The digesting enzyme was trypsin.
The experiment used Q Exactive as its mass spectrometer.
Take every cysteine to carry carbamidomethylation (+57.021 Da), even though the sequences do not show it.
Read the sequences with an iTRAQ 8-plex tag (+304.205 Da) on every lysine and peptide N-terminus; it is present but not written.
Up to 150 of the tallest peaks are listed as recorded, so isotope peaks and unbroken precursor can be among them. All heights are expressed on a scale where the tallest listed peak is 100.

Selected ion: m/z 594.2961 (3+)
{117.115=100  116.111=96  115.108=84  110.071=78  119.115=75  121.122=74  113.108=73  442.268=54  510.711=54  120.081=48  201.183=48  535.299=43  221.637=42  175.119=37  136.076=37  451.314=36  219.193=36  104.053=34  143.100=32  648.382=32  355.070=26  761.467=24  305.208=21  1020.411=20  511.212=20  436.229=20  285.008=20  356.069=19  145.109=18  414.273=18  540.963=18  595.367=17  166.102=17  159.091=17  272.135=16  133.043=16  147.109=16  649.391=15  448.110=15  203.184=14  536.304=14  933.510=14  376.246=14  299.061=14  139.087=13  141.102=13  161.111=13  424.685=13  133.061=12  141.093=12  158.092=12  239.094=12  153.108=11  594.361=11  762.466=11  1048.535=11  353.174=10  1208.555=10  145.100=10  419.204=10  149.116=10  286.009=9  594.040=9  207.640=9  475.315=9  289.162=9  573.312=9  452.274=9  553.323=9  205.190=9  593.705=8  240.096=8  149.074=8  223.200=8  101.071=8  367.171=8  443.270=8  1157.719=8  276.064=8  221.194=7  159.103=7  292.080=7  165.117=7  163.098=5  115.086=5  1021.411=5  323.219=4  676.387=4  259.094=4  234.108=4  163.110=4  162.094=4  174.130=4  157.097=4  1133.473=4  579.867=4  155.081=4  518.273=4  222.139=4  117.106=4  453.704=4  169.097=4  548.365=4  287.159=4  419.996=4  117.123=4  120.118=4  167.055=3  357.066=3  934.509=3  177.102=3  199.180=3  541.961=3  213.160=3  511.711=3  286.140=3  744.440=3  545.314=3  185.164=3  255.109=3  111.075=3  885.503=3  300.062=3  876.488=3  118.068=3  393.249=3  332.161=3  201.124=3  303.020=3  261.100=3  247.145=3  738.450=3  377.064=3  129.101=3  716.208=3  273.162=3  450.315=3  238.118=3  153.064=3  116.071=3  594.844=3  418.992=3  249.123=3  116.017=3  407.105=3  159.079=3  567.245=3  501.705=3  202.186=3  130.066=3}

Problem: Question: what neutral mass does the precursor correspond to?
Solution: The calculation (m/z − 1.00728) × 3 returns 1779.866 Da.

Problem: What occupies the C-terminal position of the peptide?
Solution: Arginine, R.

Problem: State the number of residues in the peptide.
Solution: Number of residues: 12.

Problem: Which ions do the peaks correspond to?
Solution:
- y1, 175.119
- y2, 289.162
- y3, 436.229
- y5, 648.382
- y6, 761.467
- y7, 876.488
- y8, 933.510
- y9, 1048.535
- y10, 1208.555
- b1, 442.268
- b1^2, 221.637
- b2, 573.312
- b2^2, 287.159
- b3^2, 367.171
- b4^2, 424.685
- b6, 1020.411
- b6^2, 510.711
- b7^2, 567.245
- y1-NH3, 158.092
- y2-NH3, 272.135
- y3-NH3, 419.204
- y6-NH3, 744.440
- b6-H2O^2, 501.705
- a1, 414.273
- a2, 545.314
- IV-CO internal, 185.164
- IV internal, 213.160
- CD internal, 276.064
- GDI internal, 286.140
- MCD internal, 407.105
- CDGD internal, 448.110
- immonium M, 104.053
- immonium H, 110.071
- immonium C(cam), 133.043
- whole tag, 305.208
- reporter ion, 113.108
- reporter ion, 115.108
- reporter ion, 116.111
- reporter ion, 117.106
- reporter ion, 117.115
- reporter ion, 117.123
- reporter ion, 119.115
- reporter ion, 120.118
- reporter ion, 121.122
- immonium H iso1, 111.075
- b1^2 iso1, 222.139
- b1 iso1, 443.270
- b6^2 iso1, 511.212
- b6^2 iso2, 511.711
- y5 iso1, 649.391
- y6 iso1, 762.466
- y8 iso1, 934.509
- b6 iso1, 1021.411

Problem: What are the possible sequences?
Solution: HMCDGDIVIFNR (confidence 95%); HMCDGDIIVFNR (confidence 5%)
The peaks leave doubt about the order of one residue pair.

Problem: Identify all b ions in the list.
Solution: b1, b2, b3, b4, b6 and b7.